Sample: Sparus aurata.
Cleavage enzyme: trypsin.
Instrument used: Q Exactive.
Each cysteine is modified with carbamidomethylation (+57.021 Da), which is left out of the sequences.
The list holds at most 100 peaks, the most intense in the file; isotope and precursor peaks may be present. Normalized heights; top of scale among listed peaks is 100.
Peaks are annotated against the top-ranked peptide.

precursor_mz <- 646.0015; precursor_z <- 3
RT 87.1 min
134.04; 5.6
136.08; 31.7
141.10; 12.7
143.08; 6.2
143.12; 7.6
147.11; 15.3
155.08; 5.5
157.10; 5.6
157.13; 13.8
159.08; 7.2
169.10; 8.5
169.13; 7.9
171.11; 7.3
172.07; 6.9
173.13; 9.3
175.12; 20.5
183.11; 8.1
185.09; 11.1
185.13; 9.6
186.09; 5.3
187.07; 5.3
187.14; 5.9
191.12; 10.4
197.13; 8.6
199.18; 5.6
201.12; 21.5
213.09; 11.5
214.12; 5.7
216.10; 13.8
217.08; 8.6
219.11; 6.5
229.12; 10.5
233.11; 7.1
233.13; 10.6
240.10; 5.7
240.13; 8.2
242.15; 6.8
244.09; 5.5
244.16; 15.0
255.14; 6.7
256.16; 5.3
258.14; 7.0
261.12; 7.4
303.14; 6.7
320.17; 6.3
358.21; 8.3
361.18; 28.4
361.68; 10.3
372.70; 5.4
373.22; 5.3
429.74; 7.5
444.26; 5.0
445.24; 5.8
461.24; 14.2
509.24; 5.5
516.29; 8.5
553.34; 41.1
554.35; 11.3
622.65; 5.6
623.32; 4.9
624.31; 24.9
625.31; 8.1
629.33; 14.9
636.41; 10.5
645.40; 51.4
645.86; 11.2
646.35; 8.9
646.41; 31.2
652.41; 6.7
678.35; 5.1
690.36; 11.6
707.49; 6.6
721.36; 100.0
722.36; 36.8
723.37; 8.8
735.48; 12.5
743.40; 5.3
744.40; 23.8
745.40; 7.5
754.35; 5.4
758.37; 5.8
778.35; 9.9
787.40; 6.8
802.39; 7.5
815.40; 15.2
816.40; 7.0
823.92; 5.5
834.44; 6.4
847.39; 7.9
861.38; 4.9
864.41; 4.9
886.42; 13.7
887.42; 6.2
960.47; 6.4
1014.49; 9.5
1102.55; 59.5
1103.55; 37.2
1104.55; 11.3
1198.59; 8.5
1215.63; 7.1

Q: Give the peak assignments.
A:
m/z 175.12: y1 +R
m/z 461.24: y4 +ANT
m/z 624.31: y5 +Y
m/z 721.36: y6 +P
m/z 361.18: y6^2+
m/z 834.44: y7 +I
m/z 143.08: b2 +AA
m/z 256.16: b3 +L
m/z 690.36: b6 +YRD
m/z 787.40: b7 +P
m/z 1102.55: b10 +VTD
m/z 1215.63: b11 +I
m/z 136.08: Imm-Y
m/z 361.68: y6^2+ isotope
m/z 625.31: y5 isotope
m/z 722.36: y6 isotope
m/z 723.37: y6 2nd isotope
m/z 1103.55: b10 isotope
m/z 1104.55: b10 2nd isotope

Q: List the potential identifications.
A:
1) AALYRDPVTDIPYANTR (firm, 99%)